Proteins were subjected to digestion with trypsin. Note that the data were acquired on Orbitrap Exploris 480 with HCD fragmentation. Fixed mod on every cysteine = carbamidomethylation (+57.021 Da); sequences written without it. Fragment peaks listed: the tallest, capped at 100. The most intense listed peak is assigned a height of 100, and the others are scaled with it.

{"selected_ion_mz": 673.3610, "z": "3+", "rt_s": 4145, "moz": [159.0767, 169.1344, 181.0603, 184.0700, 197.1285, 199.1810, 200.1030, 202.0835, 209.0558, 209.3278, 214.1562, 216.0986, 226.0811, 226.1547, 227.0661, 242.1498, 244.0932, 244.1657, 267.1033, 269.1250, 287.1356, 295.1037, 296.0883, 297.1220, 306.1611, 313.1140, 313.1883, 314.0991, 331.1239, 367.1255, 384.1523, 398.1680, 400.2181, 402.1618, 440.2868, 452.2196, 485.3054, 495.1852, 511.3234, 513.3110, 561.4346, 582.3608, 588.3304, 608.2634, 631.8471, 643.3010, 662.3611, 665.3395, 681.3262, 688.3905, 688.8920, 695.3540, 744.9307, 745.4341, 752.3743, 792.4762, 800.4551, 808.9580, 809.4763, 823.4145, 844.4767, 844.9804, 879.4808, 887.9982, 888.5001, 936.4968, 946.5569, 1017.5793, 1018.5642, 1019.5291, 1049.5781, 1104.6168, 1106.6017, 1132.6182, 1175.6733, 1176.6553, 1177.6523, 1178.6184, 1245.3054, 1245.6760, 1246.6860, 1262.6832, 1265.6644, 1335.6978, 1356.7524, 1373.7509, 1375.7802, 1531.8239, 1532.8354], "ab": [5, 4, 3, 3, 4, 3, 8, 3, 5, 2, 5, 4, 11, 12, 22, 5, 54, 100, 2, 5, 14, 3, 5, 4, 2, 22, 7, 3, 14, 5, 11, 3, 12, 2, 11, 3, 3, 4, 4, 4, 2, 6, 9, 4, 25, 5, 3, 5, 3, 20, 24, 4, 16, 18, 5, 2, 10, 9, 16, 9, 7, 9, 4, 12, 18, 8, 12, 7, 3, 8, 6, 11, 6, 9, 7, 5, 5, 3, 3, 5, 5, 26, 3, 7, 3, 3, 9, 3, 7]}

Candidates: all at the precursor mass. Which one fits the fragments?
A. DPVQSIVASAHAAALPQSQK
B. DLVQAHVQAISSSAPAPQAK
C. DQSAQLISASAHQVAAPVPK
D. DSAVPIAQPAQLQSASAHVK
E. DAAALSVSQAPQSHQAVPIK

C, which is DQSAQLISASAHQVAAPVPK. Matched b and y ions: 1 for A, 1 for B, 21 for C, 1 for D and 5 for E.

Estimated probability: 99%
Peak assignments: 244.1657 = y2+, 244.0932 = b2+, 1262.6832 = y13+, 631.8471 = y13++, 688.8920 = y14++ 13C, 227.0661 = b2-NH3+, 313.1140 = b3-H2O+, 688.3905 = y14++, 745.4341 = y15++ 13C, 888.5001 = y18++ 13C, 744.9307 = y15++, 287.1356 = QSA internal, 331.1239 = b3+, 226.1547 = y2-H2O+, 946.5569 = y9+, 400.2181 = SAQL internal, 887.9982 = y18++, 1104.6168 = y11+, 384.1523 = b4-H2O+, 440.2868 = y4+, 226.0811 = b2-H2O+, 800.4551 = y16-NH3++, 808.9580 = y16++, 1375.7802 = y14+, 844.9804 = y17++ 13C, 588.3304 = y12++, 936.4968 = b19++, 200.1030 = AQ internal, 844.4767 = y17++, 1017.5793 = y10+, 313.1883 = AQL internal, 582.3608 = y6+, 242.1498 = QL internal, 214.1562 = QL-CO internal, 643.3010 = b6+, 159.0767 = SA internal, 269.1250 = QSA-H2O internal, 879.4808 = y18-NH3++, 197.1285 = PV internal, 216.0986 = a2+, 511.3234 = y5+, 169.1344 = PV-CO internal, 314.0991 = b3-NH3+, 402.1618 = b4+